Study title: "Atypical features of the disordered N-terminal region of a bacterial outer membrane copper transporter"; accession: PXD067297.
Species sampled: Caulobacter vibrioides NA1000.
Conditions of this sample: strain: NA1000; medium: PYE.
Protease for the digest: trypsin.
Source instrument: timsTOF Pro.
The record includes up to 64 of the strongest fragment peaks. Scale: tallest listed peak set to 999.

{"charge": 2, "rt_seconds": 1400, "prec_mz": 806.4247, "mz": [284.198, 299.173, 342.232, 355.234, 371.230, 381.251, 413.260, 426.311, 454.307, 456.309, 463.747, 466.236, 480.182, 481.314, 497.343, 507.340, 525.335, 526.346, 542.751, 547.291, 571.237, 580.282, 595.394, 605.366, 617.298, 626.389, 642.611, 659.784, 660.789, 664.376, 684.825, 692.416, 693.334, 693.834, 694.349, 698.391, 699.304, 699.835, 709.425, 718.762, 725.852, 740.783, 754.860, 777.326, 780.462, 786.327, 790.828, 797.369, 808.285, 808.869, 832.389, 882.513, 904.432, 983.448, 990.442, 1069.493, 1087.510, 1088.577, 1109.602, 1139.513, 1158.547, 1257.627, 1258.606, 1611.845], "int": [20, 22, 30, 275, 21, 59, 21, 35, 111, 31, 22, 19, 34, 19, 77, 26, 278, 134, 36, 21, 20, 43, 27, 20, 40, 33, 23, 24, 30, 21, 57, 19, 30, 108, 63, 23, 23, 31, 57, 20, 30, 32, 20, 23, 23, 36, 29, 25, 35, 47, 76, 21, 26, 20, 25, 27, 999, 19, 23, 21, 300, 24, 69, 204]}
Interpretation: LIQVAPSATNNNDVR
Estimated confidence: near certain, 99%
Next best: none found
Molecular formula: C67H114N22O24 | Mass error: -1.7 ppm | Bonds covered: 9 of 14 | Order not fixed by the main ion series: T9-N10, N12-R15
Peaks accounted for:
617.298  y5
832.389  y7
990.442  y9
1087.510  y10
1158.547  y11
1257.627  y12
693.334  y13++
355.234  b3
454.307  b4
525.335  b5
709.425  b7
780.462  b8
1109.602  b11
1069.493  y10-H2O
684.825  y13-NH3++
605.366  b6-NH3
497.343  a5
1611.845  precursor
299.173  int. QVA